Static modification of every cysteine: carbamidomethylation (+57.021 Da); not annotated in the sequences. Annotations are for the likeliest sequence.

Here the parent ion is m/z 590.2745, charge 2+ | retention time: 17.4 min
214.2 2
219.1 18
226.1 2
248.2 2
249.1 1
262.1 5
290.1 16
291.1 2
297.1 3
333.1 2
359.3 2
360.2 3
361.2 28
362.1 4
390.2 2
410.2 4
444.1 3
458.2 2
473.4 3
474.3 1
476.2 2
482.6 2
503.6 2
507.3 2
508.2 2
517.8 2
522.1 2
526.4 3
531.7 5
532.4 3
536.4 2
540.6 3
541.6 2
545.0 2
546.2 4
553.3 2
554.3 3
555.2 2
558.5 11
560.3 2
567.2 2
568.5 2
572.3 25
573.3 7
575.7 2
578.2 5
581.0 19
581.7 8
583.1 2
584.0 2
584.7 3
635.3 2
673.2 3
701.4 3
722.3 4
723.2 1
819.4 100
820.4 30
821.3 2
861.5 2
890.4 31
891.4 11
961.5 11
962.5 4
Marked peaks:
- 219.1: b2
- 290.1: b3
- 333.1: a4
- 361.2: b4
- 362.1: b4+i
- 410.2: y9^2
- 507.3: y5
- 581.0: parent-H2O^2
- 673.2: b8
- 722.3: y8
- 723.2: y8+i
- 819.4: y9
- 820.4: y9+i
- 890.4: y10
- 891.4: y10+i
- 961.5: y11
- 962.5: y11+i
Proposed peptide: M(+15.99)AAAPSGASTGSR 0.99
Elemental formula: C45H78N16O19S; Theoretical neutral mass: 1178.5350 Da; Backbone bonds with an ion: 5 of 12; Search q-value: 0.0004; Taxon: Escherichia coli; Measured neutral mass: 1178.534 Da; Order taken from the database: M1-A2, S6-A8, S9-R13

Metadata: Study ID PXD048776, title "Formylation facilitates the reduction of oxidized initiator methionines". Source organism: Escherichia coli. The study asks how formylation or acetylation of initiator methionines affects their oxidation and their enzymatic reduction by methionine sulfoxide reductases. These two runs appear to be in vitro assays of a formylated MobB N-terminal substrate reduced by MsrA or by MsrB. Experimental condition: method: C18 nanoLC, Orbitrap Fusion Lumos, positive mode, DDA CID. The peptides come from proteins digested with trypsin. Fragment ions were generated by CID. Fragments were measured at unit resolution, so match them within 0.5 m/z.